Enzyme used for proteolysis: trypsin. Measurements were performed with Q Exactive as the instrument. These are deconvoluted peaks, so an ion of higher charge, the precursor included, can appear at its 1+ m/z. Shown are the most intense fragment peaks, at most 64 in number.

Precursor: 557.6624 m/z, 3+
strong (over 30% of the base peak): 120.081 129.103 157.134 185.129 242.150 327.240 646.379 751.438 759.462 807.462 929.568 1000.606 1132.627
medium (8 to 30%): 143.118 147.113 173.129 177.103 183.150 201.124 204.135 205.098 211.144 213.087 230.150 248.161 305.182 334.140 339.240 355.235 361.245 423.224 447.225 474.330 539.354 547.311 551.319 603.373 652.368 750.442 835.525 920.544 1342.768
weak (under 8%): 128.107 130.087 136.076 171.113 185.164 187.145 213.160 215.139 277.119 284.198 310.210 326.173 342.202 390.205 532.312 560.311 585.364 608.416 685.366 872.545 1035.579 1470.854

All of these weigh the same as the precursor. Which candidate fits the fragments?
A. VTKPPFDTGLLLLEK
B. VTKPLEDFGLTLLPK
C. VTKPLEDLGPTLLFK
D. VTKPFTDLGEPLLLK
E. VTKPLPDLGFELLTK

E
For the b and y ions, the match counts are 4 for A, 6 for B, 7 for C, 5 for D and 15 for E.

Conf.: 99%
Annotated peaks:
y1: 147.113
y2: 248.161
y3: 361.245
y4: 474.330
y5: 603.373
y6: 750.442
y7: 807.462
y8: 920.544
y9: 1035.579
y10: 1132.627
y12: 1342.768
y13: 1470.854
b2: 201.124
b5: 539.354
b7: 751.438
y1-H2O: 129.103
y1-NH3: 130.087
y2-H2O: 230.150
y5-H2O: 585.364
a2: 173.129
internal-LPD: 326.173
internal-GFE: 334.140
internal-KPL: 339.240
internal-FEL: 390.205
internal-PLPD: 423.224
internal-LGFE: 447.225
immonium F: 120.081